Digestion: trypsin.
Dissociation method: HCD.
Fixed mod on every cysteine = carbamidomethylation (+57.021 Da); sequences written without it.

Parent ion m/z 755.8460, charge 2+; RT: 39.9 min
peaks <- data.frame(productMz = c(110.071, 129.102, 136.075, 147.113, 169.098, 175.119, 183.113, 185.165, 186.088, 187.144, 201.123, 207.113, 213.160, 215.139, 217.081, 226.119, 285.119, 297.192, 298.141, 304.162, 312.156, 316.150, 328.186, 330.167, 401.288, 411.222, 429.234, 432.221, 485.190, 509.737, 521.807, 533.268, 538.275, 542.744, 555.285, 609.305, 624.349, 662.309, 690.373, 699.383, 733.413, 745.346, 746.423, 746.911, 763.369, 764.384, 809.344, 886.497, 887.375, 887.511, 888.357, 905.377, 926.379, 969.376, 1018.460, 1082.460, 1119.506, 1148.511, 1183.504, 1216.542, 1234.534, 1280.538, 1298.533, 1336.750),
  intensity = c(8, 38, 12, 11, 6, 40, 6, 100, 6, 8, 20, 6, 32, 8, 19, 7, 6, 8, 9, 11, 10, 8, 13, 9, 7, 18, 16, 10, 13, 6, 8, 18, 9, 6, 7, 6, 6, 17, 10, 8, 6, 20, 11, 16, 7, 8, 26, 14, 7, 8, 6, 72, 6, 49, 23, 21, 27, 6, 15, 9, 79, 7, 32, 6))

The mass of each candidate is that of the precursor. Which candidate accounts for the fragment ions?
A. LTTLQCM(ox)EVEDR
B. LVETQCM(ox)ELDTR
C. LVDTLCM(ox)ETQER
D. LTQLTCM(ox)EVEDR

C. b and y ions that find a matching peak: 2 for A, 3 for B, 14 for C and 2 for D.

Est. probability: 0.99
Assigned peaks: 175.119 -> y1, 185.165 -> a2, 187.144 -> int. TL-CO, 213.160 -> b2, 215.139 -> int. TL, 217.081 -> int. DT, 298.141 -> int. VDT-H2O, 304.162 -> y2, 312.156 -> int. DTL-H2O, 316.150 -> int. VDT, 328.186 -> b3, 330.167 -> int. DTL, 411.222 -> b4-H2O, 429.234 -> b4, 432.221 -> y3, 485.190 -> y7^2+, 533.268 -> y4, 662.309 -> y5, 745.346 -> y6-CH4SO, 809.344 -> y6, 905.377 -> y7-CH4SO, 969.376 -> y7, 1018.460 -> y8-CH4SO, 1082.460 -> y8, 1119.506 -> y9-CH4SO, 1183.504 -> y9, 1234.534 -> y10-CH4SO, 1298.533 -> y10